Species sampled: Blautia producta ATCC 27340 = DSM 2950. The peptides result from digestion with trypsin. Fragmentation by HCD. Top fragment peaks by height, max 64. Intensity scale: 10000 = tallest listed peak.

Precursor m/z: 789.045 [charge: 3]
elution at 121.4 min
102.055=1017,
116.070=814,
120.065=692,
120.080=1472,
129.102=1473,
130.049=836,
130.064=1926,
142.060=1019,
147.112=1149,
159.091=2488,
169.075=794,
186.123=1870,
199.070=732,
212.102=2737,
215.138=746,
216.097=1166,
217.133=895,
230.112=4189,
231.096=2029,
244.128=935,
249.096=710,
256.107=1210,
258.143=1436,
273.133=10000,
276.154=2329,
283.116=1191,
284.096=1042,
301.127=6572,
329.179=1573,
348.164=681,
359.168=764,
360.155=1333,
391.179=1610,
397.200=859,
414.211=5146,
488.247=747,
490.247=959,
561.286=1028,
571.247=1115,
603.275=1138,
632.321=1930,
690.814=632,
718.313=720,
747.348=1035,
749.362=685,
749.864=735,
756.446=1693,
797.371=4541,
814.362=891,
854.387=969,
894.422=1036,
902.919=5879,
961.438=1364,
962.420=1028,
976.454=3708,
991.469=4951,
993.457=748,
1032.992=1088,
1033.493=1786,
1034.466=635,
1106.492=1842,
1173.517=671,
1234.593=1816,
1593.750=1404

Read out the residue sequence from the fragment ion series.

The 3+ precursor at m/z 789.045 corresponds to a neutral mass of 2364.113 Da.

y fragments, read from the C-terminus, starting with one water and one proton (19.018):
y1 147.112: +128.094 = K
y2 276.154: +129.042 = E
y3 391.179: +115.025 = D
y4 490.247: +99.068 = V
y6 632.321: +142.074 = a gap consistent with A + A
y7 747.348: +115.027 = D
y8 894.422: +147.074 = F
y9 991.469: +97.047 = P
y10 1106.492: +115.023 = D
y11 1234.593: +128.101 = K
y? 1593.750: +359.157 = a gap that this step does not resolve
Between the last y ion and the whole peptide (MH+): 771.37 = a gap that this step does not resolve

b series read N-terminus first; origin at a proton (1.007):
b2 301.127: +300.120 = tentatively H + Y, or N + W, order unknown
b3 414.211: +113.084 = L/I

Joining the ladders at b 414.211 and y 1593.750: 358.17 = a gap that this step does not resolve

Partial sequence: <300.120>L<358.17><359.157>KDPFD<142.074>VDEK. Leu and Ile weigh the same, so both are written L.

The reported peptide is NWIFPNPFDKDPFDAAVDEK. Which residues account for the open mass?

- NW: calculated 300.122, observed 300.120
- FPN: calculated 358.164, observed 358.17
- PFD: calculated 359.148, observed 359.157
- AA: calculated 142.074, observed 142.074
Its calculated mass is 2364.106 Da, and the precursor gives 2364.113.

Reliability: near certain
Ion assignments: 102.06 -> immonium E, 120.08 -> immonium F, 129.10 -> y1-H2O, 147.11 -> y1, 159.09 -> immonium W, 212.10 -> PN internal, 244.13 -> DK internal, 258.14 -> y2-H2O, 273.13 -> a2, 276.15 -> y2, 283.12 -> b2-H2O, 301.13 -> b2, 359.17 -> FPN internal, 360.16 -> PFD internal, 391.18 -> y3, 414.21 -> b3, 488.25 -> PFDK internal, 490.25 -> y4, 571.25 -> PNPFD internal, 603.28 -> PFDKD internal, 632.32 -> y6, 747.35 -> y7, 797.37 -> y14++, 854.39 -> y15++, 894.42 -> y8, 902.92 -> b15++, 976.45 -> y17++, 991.47 -> y9, 1032.99 -> y18++, 1033.49 -> y18++ iso1, 1106.49 -> y10, 1234.59 -> y11, 1593.75 -> y14